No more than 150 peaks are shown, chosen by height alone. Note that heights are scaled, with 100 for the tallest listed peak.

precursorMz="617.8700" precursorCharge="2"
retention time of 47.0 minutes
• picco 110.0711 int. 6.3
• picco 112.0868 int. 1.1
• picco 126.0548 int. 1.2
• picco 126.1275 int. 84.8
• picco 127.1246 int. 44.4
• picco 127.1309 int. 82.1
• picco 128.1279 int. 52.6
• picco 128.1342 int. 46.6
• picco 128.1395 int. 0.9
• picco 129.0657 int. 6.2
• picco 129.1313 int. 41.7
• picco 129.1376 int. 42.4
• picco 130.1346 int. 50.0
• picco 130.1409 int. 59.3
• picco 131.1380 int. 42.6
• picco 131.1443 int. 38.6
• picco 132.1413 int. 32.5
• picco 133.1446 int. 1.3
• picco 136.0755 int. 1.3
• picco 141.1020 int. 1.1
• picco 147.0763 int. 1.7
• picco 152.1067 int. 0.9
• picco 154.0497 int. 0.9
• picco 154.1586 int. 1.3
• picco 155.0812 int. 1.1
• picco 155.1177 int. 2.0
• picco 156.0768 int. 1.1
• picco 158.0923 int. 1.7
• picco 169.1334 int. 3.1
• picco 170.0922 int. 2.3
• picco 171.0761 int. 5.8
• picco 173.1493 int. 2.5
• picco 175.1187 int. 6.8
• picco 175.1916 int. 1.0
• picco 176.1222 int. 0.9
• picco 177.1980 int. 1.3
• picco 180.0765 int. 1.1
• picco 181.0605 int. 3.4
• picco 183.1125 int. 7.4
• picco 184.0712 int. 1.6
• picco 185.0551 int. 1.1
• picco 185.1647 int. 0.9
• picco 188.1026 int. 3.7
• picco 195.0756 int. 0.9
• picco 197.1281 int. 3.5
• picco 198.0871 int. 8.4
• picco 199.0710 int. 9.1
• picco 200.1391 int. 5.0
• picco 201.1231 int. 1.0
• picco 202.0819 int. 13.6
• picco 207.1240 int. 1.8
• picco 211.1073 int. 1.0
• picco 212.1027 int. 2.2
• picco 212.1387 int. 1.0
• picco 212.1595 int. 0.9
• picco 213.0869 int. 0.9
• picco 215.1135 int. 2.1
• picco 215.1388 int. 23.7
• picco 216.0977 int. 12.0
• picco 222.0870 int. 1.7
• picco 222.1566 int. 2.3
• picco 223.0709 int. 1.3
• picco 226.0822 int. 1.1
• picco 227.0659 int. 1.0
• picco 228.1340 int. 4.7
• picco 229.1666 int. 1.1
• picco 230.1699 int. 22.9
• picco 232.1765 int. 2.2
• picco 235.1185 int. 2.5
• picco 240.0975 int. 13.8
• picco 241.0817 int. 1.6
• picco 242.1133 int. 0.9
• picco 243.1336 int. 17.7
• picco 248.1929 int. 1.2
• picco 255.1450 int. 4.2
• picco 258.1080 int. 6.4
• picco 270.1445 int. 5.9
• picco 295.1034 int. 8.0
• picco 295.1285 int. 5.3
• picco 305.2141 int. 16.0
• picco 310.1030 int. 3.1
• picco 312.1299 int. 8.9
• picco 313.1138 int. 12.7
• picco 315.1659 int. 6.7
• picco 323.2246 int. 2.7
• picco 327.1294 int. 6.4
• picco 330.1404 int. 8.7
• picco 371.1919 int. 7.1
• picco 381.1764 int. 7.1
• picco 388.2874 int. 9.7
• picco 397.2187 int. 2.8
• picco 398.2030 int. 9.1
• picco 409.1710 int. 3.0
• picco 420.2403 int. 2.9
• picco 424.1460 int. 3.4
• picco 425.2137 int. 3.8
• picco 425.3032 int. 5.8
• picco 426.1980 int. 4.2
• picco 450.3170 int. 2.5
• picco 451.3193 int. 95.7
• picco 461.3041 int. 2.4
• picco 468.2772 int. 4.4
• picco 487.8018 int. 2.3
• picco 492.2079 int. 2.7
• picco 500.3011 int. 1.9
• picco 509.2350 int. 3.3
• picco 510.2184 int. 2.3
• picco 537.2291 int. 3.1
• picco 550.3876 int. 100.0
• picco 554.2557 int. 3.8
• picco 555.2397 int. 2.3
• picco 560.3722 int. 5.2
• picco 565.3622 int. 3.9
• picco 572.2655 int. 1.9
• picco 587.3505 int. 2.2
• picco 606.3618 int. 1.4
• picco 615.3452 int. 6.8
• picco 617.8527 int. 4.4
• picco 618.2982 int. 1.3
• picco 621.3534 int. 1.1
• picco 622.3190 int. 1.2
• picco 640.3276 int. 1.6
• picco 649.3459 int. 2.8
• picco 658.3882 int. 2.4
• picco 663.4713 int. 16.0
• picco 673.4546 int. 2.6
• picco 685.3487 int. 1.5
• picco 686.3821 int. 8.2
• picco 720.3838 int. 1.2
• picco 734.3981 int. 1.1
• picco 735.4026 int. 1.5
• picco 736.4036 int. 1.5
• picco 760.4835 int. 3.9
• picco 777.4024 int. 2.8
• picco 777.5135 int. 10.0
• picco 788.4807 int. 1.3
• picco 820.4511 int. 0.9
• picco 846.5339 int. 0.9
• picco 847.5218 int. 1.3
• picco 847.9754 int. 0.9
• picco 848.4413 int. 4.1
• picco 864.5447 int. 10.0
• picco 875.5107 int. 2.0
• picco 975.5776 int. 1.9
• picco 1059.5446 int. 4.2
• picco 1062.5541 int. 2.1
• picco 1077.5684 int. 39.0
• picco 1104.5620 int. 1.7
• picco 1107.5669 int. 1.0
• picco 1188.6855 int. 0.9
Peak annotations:
ion	m/z
reporter	126.13
reporter	127.12
reporter	127.13
reporter	128.13
reporter	128.13
reporter	128.14
reporter	129.13
reporter	129.14
reporter	130.13
reporter	130.14
reporter	131.14
reporter	131.14
reporter	132.14
reporter	133.14
int SN-H2O	184.07
int QS-CO	188.10
int QS-H2O	198.09
int NI-CO	200.14
int SN	202.08
a2	215.14
int QS	216.10
int NI	228.13
int EQ-H2O	240.10
b2	243.13
int EQ	258.11
intact tag	305.21
int QSN-H2O	312.13
int SNI	315.17
int QSN	330.14
b3	371.19
y1	451.32
y6-H2O++	487.80
y2	550.39
b5-H2O	554.26
b5-NH3	555.24
b5	572.27
y3	663.47
b6	685.35
y4-NH3	760.48
y4	777.51
y5-H2O	846.53
y5-NH3	847.52
y5	864.54
y6-NH3	975.58
Best candidate: LEQSNIVK[TMTpro]
Estimated confidence: 99%
Could also be: n/a
Chemical formula: C48[13C]7H96N12[15N]2O17 | Calculated mass: 1233.7253 Da | Precursor mass error: +0.1 ppm | Share of listed intensity explained: 74% | Backbone bonds with an ion: 6 of 7 | Protein match: Peptidyl-prolyl cis-trans isomerase FKBP4 (Fkbp4, P30416) | Position in protein: 267-274 | Taxon: Mus musculus | Precursor neutral mass: 1233.725 Da

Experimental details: The sample derives from Mus musculus. Recorded for this sample: material: chondrocytes; extract: total protein (unenriched); fraction: 06. Proteins were digested with trypsin. Instrument | Orbitrap Fusion Lumos.